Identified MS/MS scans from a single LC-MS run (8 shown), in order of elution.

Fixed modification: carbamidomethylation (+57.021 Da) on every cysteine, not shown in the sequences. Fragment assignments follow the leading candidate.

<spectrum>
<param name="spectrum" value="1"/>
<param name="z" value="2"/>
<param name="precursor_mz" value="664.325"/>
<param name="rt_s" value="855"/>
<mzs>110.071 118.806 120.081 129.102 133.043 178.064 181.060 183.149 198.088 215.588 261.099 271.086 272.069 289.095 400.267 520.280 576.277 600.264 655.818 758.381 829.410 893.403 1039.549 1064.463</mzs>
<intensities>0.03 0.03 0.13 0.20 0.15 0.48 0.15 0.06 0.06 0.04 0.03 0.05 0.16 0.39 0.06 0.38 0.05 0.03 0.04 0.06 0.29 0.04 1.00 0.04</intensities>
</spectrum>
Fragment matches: y3 at 400.267, y6 at 758.381, y7 at 829.410, y9 at 1039.549, y9++ at 520.280, b2 at 289.095, y1-H2O at 129.102, b2-H2O at 271.086, b2-NH3 at 272.069, a1 at 133.043, a2 at 261.099, parent-NH3++ at 655.818
Peptide: CQPIAENDRPK
Reliability: high, 90%
Alternatives: nothing close
Chemical formula: C54H90N18O19S
Calculated monoisotopic mass: 1326.6350 Da
Explained intensity: 71%

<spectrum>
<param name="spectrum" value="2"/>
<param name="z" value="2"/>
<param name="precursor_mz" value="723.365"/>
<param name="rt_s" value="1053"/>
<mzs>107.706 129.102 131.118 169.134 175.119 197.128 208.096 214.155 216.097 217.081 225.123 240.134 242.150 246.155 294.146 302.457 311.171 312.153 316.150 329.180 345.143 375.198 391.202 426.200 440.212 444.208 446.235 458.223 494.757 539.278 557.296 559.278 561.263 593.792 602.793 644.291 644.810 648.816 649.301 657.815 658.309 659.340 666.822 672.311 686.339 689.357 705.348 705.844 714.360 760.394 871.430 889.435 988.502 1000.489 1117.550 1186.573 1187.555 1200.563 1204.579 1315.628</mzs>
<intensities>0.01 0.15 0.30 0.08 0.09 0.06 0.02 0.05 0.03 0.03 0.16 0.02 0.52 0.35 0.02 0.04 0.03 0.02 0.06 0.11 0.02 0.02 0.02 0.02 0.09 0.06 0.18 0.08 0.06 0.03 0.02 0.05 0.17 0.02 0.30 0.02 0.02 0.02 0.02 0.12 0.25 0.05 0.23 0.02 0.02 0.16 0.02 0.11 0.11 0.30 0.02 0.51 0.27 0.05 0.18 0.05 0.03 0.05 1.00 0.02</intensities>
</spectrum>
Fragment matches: y1 at 175.119, y2 at 246.155, y3 at 375.198, y4 at 446.235, y5 at 561.263, y6 at 689.357, y7 at 760.394, y8 at 889.435, y9 at 988.502, y9++ at 494.757, y10 at 1117.550, y10++ at 559.278, y11 at 1204.579, y11++ at 602.793, y12++ at 666.822, b2 at 242.150, b3 at 329.180, b4 at 458.223, b5 at 557.296, b6 at 686.339, b9 at 1000.489, b11 at 1200.563, y8-H2O at 871.430, y11-H2O at 1186.573, y11-NH3 at 1187.555, y11-H2O++ at 593.792, y12-H2O++ at 657.815, y12-NH3++ at 658.309, b2-NH3 at 225.123, b3-H2O at 311.171, b3-NH3 at 312.153, b4-H2O at 440.212, b5-H2O at 539.278, a2 at 214.155, parent-H2O++ at 714.360, int QS at 216.097, int SE at 217.081, int SEV at 316.150, int QSE at 345.143, int QSEV at 444.208
Peptide: IQSEVEAKDAEAR
Reliability: very high, 99%
Alternatives: nothing close
Chemical formula: C59H100N18O24
Calculated monoisotopic mass: 1444.7158 Da
Explained intensity: 85%

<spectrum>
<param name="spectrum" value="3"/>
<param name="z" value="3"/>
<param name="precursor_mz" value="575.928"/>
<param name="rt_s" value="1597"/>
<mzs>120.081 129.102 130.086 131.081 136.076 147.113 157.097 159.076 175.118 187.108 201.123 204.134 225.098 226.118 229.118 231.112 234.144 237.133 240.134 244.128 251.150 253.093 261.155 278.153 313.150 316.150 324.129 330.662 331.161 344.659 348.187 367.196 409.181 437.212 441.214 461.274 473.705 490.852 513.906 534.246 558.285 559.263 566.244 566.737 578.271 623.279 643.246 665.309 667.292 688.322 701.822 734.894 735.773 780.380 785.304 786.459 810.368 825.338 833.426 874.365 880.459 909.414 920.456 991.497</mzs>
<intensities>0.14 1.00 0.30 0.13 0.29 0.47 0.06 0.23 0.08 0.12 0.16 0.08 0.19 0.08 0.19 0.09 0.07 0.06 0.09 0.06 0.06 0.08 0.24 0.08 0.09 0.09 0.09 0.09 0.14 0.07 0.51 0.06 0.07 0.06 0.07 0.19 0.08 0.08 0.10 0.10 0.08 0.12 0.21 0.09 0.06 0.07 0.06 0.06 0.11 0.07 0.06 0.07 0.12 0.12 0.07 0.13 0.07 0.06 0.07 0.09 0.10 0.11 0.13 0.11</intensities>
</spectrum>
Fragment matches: y1 at 147.113, y2 at 278.153, y5 at 667.292, y6 at 780.380, y7 at 909.414, y11++ at 701.822, y12+++ at 513.906, b3 at 324.129, b4 at 437.212, b6 at 688.322, b6++ at 344.659, b7++ at 409.181, b8++ at 473.705, y1-H2O at 129.102, y1-NH3 at 130.086, a2 at 159.076
Peptide: DAHLNHEELCQTMK
Reliability: very high, 99%
Alternatives: nothing close
Chemical formula: C70H112N22O25S2
Calculated monoisotopic mass: 1724.7610 Da
Explained intensity: 36%
From protein: Uncharacterized protein (A0A7M7Q0J5)
Probably co-isolated: GVVHDDYDCSHYMK (3+), giving b2 at 157.097, y3 at 441.214, y4 at 578.271, b6 at 623.279, y5 at 665.309, y6 at 825.338

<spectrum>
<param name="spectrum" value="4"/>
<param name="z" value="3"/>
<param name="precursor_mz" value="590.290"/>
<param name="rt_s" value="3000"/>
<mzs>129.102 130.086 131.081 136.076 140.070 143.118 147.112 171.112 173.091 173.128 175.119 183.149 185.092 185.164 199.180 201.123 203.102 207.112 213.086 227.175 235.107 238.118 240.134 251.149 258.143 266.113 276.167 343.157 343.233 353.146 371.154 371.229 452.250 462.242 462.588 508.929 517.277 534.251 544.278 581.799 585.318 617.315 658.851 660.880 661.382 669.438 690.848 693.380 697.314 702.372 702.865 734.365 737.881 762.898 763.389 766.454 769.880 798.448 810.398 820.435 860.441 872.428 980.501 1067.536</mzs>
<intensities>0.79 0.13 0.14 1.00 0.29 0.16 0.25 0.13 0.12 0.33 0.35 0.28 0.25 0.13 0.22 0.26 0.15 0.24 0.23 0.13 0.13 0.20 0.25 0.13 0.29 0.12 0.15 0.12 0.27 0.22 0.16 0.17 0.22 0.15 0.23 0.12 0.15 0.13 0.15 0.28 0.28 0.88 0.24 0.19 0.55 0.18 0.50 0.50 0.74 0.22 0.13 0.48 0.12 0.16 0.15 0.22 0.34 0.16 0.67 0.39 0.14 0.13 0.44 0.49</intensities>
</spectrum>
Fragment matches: y1 at 147.112, y6 at 820.435, y8++ at 517.277, y9++ at 581.799, y10++ at 617.315, y11++ at 690.848, y12++ at 734.365, y13++ at 769.880, y1-H2O at 129.102, y1-NH3 at 130.086, y10-CH4SO++ at 585.318, y11-CH4SO++ at 658.851, y13-CH4SO++ at 737.881, b2-H2O at 213.086, b4-H2O at 371.154, a2 at 203.102
Peptide: ETASFAENVEQLM(+15.99)RK
Reliability: very high, 99%
Alternatives: nothing close
Chemical formula: C74H121N21O27S
Calculated monoisotopic mass: 1767.8461 Da
Explained intensity: 31%
From protein: Heat shock protein 83 (100114164, A0A7M7G1R4)

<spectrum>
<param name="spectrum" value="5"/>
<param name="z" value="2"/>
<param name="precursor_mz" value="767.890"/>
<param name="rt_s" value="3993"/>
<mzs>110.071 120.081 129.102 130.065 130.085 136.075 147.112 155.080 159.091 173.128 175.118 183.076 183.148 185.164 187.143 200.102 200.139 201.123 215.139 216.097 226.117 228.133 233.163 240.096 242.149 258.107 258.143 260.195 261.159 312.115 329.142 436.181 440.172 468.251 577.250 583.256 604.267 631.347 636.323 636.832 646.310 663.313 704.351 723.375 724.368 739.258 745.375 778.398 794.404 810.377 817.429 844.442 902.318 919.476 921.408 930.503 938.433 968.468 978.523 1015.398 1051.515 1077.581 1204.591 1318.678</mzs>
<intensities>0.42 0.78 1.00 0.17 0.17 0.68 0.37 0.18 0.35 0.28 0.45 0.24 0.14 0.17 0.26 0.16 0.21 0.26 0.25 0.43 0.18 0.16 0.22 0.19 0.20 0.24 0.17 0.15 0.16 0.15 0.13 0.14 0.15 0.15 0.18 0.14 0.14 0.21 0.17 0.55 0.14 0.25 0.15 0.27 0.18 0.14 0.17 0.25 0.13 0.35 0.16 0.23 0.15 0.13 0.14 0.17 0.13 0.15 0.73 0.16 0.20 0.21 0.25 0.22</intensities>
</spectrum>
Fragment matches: y1 at 147.112, y5 at 631.347, y6 at 778.398, y8 at 978.523, y9 at 1077.581, y1-H2O at 129.102, y1-NH3 at 130.085, y2-NH3 at 258.143, b2-H2O at 183.076, b3-H2O at 312.115, b4-H2O at 440.172, int AEQ at 329.142, immonium F at 120.081
Peptide: EAEQVSLFDIQQK
Reliability: high, 90%
Alternatives: nothing close
Chemical formula: C67H107N17O24
Calculated monoisotopic mass: 1533.7675 Da
Explained intensity: 29%
From protein: Coatomer subunit alpha (A0A7M7H8T3)
Probably co-isolated: AQGM(+15.99)GVHTPEEVLQFGCADLK (3+), giving b2 at 200.102, y2 at 260.195, y6 at 663.313, y7 at 810.377, y8 at 938.433, y9 at 1051.515

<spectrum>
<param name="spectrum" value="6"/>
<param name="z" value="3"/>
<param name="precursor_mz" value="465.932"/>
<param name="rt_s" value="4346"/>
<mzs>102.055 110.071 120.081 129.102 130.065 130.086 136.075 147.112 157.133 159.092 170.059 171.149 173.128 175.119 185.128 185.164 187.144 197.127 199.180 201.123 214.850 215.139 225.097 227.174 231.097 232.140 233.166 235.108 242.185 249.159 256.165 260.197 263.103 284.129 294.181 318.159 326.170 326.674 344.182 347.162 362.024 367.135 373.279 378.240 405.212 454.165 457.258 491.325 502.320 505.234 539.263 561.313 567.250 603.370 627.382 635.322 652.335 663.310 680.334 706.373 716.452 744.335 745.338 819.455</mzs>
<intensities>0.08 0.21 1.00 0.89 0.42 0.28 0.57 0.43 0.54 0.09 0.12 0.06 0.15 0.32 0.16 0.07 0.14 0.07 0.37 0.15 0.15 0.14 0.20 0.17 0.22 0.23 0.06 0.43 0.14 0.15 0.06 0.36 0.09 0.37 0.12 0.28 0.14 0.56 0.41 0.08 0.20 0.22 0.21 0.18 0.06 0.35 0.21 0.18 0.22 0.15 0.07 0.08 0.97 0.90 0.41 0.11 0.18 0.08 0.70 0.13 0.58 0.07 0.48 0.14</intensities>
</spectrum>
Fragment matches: y1 at 147.112, y2 at 260.197, y3 at 373.279, y3++ at 187.144, y4 at 502.320, y5 at 603.370, y6 at 716.452, b2 at 201.123, b5 at 567.250, b5++ at 284.129, b6 at 680.334, y1-H2O at 129.102, y1-NH3 at 130.086, y2-H2O at 242.185, b6-NH3 at 663.310, a2 at 173.128, a6 at 652.335, int LTE-H2O at 326.170, int LTE at 344.182, int HND at 367.135, int SHND at 454.165, immonium E at 102.055, immonium H at 110.071
Peptide: ISHNDILTELLK
Reliability: very high, 99%
Alternatives: nothing close
Chemical formula: C62H106N16O20
Calculated monoisotopic mass: 1394.7769 Da
Explained intensity: 47%

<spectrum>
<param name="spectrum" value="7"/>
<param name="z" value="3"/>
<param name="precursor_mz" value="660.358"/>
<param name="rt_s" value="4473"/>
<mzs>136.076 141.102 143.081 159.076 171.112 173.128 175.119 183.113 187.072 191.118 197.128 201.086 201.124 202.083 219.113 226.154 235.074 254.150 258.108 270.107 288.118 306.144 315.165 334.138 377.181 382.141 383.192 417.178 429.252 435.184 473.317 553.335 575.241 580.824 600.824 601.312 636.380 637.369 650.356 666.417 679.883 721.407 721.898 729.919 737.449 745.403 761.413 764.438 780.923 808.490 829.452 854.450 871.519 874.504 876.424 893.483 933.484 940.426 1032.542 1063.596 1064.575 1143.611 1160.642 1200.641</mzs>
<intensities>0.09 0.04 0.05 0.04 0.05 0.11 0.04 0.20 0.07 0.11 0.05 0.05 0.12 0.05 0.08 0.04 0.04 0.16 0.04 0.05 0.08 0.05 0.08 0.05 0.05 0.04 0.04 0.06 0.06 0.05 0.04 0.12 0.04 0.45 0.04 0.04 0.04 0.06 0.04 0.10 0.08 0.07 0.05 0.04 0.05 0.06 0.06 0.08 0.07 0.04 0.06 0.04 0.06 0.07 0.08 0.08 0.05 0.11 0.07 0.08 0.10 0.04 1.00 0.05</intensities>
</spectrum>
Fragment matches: y4 at 473.317, y5 at 636.380, y6 at 764.438, y7 at 893.483, y9 at 1063.596, y10 at 1160.642, y10++ at 580.824, y11++ at 637.369, y13++ at 745.403, y14++ at 780.923, y15++ at 854.450, y17++ at 933.484, b2 at 201.124, y10-NH3 at 1143.611, b2-H2O at 183.113, b3-H2O at 254.150, a2 at 173.128, int SA at 159.076, int GL at 171.112, int AD at 187.072, int AF-CO at 191.118, int AF at 219.113, int EQ at 258.108, int ADT-H2O at 270.107, int ADT at 288.118, int SAF at 306.144, int FAD at 334.138, int SAFA at 377.181, int FADT at 435.184, immonium Y at 136.076
Peptide: ISAFADTIPGLEQYAVRK
Reliability: very high, 99%
Alternatives: nothing close
Chemical formula: C90H143N23O27
Calculated monoisotopic mass: 1978.0524 Da
Explained intensity: 63%
From protein: T-complex protein 1 subunit theta (100116313, A0A7M7J578)

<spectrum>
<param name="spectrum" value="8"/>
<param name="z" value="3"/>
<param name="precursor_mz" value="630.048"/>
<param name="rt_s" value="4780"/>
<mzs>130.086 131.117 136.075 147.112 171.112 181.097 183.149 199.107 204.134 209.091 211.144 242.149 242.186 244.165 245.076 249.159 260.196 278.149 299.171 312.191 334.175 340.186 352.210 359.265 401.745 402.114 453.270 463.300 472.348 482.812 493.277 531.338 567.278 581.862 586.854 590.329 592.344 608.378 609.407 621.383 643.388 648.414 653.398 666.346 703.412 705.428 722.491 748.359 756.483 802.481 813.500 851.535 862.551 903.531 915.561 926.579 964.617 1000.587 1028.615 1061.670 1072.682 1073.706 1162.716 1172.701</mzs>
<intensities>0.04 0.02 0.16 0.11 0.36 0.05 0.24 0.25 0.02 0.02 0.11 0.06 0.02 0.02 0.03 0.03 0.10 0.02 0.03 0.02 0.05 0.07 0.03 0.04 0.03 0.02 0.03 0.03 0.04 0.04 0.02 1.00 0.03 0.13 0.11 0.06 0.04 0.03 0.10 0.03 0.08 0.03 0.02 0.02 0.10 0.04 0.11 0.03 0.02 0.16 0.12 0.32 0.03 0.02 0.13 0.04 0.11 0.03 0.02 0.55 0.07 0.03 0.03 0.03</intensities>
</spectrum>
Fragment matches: y1 at 147.112, y2 at 244.165, y5 at 648.414, y7 at 862.551, y9 at 1072.682, b2 at 242.149, b6 at 653.398, y1-NH3 at 130.086, immonium Y at 136.075
Peptide: LQVAQLYPITIYIKPK
Reliability: high, 90%
Alternatives: nothing close
Chemical formula: C92H150N20O22
Calculated monoisotopic mass: 1887.1234 Da
Explained intensity: 9%
From protein: Uncharacterized protein (100123718, A0A7M7QPD5)
Probably co-isolated: IGYLGIGQIIGR (2+), giving b2 at 171.112, b3 at 334.175, y6 at 643.388, y8 at 813.500, y9 at 926.579, b10 at 1028.615

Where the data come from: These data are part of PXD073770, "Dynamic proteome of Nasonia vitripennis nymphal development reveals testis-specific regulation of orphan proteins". Taxonomy: Nasonia vitripennis. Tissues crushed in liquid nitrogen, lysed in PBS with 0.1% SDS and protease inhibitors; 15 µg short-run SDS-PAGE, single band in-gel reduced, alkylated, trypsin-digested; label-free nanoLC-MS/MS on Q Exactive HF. Enzymatic digestion was performed using trypsin. The measurements were made on Q Exactive HF.